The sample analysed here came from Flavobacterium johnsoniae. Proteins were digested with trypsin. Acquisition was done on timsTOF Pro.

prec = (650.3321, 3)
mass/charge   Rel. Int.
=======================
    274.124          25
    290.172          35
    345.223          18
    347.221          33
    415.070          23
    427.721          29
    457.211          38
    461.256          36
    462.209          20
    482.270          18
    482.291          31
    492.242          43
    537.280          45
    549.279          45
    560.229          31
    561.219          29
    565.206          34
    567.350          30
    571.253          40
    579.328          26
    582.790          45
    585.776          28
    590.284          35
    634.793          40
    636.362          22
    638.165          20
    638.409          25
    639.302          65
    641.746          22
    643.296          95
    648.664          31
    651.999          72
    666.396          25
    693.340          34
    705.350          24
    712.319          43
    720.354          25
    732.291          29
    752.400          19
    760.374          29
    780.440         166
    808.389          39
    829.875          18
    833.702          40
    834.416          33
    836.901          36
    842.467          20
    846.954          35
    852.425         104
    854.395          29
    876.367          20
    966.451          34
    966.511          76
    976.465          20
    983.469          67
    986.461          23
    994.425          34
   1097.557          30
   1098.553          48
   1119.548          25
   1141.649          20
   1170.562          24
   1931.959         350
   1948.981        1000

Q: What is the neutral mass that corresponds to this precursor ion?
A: 1947.974 Da, obtained as 3 × (m/z − 1.00728).

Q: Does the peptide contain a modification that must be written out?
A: No modifications to list.

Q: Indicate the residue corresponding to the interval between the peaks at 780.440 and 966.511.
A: gap=186.071; residue=tryptophan (W); residue mass=186.079

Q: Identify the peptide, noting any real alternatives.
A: RLGIPENWMTDGPHGIR (confidence 99%)

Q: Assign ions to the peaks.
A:
- y5++, 290.172
- y3, 345.223
- y4, 482.291
- y9++, 492.242
- b9++, 549.279
- y5, 579.328
- y6, 636.362
- b6, 666.396
- b7, 780.440
- y8-H2O, 834.416
- y8, 852.425
- y9-NH3, 966.451
- b8, 966.511
- y9, 983.469
- b9, 1097.557
- p, 1948.981

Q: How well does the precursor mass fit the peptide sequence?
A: The theoretical m/z is 650.3319, which gives an error of +0.4 ppm.